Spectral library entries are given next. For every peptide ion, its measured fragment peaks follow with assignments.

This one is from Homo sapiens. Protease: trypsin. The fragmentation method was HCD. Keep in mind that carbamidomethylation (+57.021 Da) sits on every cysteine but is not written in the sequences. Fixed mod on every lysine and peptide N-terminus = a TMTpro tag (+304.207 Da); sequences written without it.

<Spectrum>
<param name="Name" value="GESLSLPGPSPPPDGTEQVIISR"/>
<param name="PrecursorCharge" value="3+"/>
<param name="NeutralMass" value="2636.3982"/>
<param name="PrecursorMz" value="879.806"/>
<x>155.081 157.097 167.081 175.119 185.092 224.103 242.113 262.151 311.171 321.155 339.166 375.235 407.192 418.208 436.219 488.318 491.280 578.311 607.821 647.342 656.347 663.400 691.395 704.873 715.445 750.431 760.416 778.427 844.486 845.502 863.515 873.500 873.952 891.511 1002.555 1045.584 1117.583 1214.634 1311.687 1408.740</x>
<relInt>15 11 8 7 8 9 6 7 8 29 17 6 6 5 6 7 11 21 21 6 100 9 29 51 9 7 48 80 6 8 18 40 9 54 44 8 14 47 51 42</relInt>
<assignment>"int PG" "int PS-CO" "int PS-H2O" "y1" "int PS" "int GPS-H2O" "int GPS" "y2" "" "" "int PGPS" "y3" "int PPPD" "" "int PGPSP" "y4" "b2" "b3" "y11++" "y12-H2O++" "y12++" "a4" "b4" "y13++" "y6" "a5" "b5-H2O" "b5" "y7" "" "a6" "b6-H2O" "y17++" "b6" "y9" "b8" "y10" "y11" "y12" "y13"</assignment>
</Spectrum>
Reliability: near certain

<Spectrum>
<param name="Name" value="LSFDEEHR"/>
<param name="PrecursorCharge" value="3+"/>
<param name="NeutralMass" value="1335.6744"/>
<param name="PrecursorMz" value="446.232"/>
<x>110.071 120.081 136.076 156.077 156.592 158.092 159.091 175.119 207.113 230.171 276.630 294.694 295.151 305.215 312.178 323.227 375.249 388.289 390.305 406.261 418.299 420.242 433.275 441.219 442.275 450.318 451.320 477.338 487.320 505.331 534.321 552.252 562.354 570.262 619.376 667.279 685.289 767.428 832.357 919.389</x>
<relInt>35 100 4 4 4 4 12 31 7 5 6 5 7 29 24 4 7 8 11 4 37 5 5 12 4 3 22 4 15 42 5 7 4 17 3 3 25 5 4 5</relInt>
<assignment>"Imm-H" "Imm-F" "" "" "y2++" "y1-NH3" "" "y1" "" "" "y4-H2O++" "" "y2-NH3" "intact tag" "y2" "" "" "" "a1" "" "b1" "" "" "y3" "" "" "" "a2" "b2-H2O" "b2" "" "y4-H2O" "" "y4" "" "y5-H2O" "y5" "b4" "y6" "y7"</assignment>
</Spectrum>
Reliability: near certain

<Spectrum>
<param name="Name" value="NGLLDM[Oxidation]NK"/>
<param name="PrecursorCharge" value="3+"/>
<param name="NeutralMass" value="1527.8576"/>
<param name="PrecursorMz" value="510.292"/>
<x>110.071 182.044 199.071 211.108 228.134 241.082 285.134 305.215 334.151 338.691 352.161 352.689 388.289 402.223 404.284 419.260 420.243 451.321 459.736 475.321 476.279 499.229 539.316 544.342 548.337 561.369 562.353 565.364 567.311 589.363 657.427 675.437 676.387 693.422 702.447 704.369 757.327 758.327 804.479 817.473</x>
<relInt>100 3 5 3 16 3 7 8 3 20 6 28 8 3 4 3 29 15 23 6 18 6 10 7 3 8 15 20 67 19 4 10 7 6 4 10 3 3 9 5</relInt>
<assignment>"" "" "" "" "" "" "" "intact tag" "" "" "" "" "" "" "" "b1" "" "y1" "" "" "b2" "" "" "" "y2-NH3" "a3" "" "y2" "" "b3" "" "" "" "" "b4" "" "" "" "" "b5"</assignment>
</Spectrum>
Reliability: near certain

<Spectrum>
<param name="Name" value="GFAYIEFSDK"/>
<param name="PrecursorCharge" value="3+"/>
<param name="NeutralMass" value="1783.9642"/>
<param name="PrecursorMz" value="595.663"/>
<x>110.071 120.081 136.075 159.091 175.119 207.113 213.086 215.139 227.753 230.171 231.113 233.182 243.134 249.123 249.159 305.215 362.237 388.289 440.258 451.321 481.311 498.754 509.305 549.338 552.347 566.347 580.342 591.357 653.379 659.885 715.410 742.408 743.404 800.447 828.493 856.489 859.441 911.476 929.487 985.530</x>
<relInt>14 81 61 4 5 5 4 3 3 7 4 3 6 6 4 11 5 7 3 33 4 3 18 3 8 28 76 4 38 4 24 4 100 16 3 16 3 3 6 15</relInt>
<assignment>"" "Imm-F" "Imm-Y" "" "" "" "" "int IE-CO" "" "" "" "" "int IE" "" "" "intact tag" "b1" "" "" "y1" "a2" "" "b2" "" "a3" "y2" "b3" "" "y3" "" "a4" "" "b4" "y4" "a5" "b5" "" "y5-H2O" "y5" "b6"</assignment>
</Spectrum>
Reliability: near certain

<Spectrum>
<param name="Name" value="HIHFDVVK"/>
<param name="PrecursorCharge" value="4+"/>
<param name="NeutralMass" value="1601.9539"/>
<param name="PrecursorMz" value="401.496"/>
<x>110.071 120.081 136.076 175.119 223.155 230.171 251.150 285.134 305.215 318.842 323.225 332.715 337.708 346.712 382.150 388.289 392.248 404.283 406.248 414.279 418.299 420.246 442.274 450.318 451.320 477.257 477.759 489.336 505.330 513.244 513.296 517.367 518.326 527.363 550.387 555.357 589.362 660.398 692.416 794.374</x>
<relInt>71 15 4 11 4 4 4 5 13 12 5 36 3 39 7 4 4 5 7 7 5 9 38 5 89 4 100 4 4 4 8 9 4 8 9 43 8 5 3 4</relInt>
<assignment>"Imm-H" "Imm-F" "" "" "int IH-CO" "" "int IH" "int HF" "intact tag" "b5+++" "" "" "b3-H2O++" "b3++" "" "" "" "" "" "a1" "" "b4++" "b1" "" "y1" "" "b5++" "" "" "int IHFD" "" "" "" "a2" "y2" "b2" "" "" "b3" ""</assignment>
</Spectrum>
Reliability: near certain

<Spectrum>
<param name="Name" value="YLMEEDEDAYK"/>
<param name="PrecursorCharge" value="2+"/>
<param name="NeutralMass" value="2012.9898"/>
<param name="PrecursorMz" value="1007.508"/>
<x>110.071 136.076 175.119 227.744 227.760 230.171 232.178 233.181 305.215 388.289 440.284 451.321 468.278 548.374 553.370 581.363 606.335 607.338 614.383 685.420 712.402 764.412 800.448 841.445 929.494 970.488 1044.517 1085.516 1214.560 1242.532 1250.601 1329.583 1351.657 1400.623 1546.730 1709.800 1851.871 1852.864 1856.876 1857.879</x>
<relInt>14 14 14 13 16 46 12 25 58 13 45 76 100 15 12 71 13 17 35 60 42 13 17 42 26 16 15 33 16 13 19 63 12 32 14 13 14 39 30 41</relInt>
<assignment>"" "Imm-Y" "" "" "" "" "" "" "intact tag" "" "a1" "y1" "b1" "" "a2" "b2" "" "" "y2" "y3" "b3" "" "y4" "b4" "y5" "b5" "y6" "b6" "b7" "" "" "b8" "" "b9" "y10" "" "" "" "" ""</assignment>
</Spectrum>
Reliability: near certain